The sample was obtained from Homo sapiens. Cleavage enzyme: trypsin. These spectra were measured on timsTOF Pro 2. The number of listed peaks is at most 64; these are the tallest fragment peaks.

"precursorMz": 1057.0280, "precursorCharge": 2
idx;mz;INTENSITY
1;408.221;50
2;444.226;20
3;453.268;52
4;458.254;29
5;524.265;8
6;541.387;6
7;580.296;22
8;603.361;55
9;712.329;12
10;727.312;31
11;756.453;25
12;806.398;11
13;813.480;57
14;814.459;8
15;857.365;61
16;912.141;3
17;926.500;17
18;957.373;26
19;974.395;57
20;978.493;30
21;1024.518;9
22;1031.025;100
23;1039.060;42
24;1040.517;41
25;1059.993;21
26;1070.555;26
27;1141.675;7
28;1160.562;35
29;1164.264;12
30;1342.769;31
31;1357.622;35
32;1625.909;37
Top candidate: HMKTIVEM[Oxidation]ENSGLVHMLK
Certainty: 50%
Alternative assignments: HMKTIVEMENSGLVHM[Oxidation]LK, probability 10%
Labelled peaks (best match): no assignments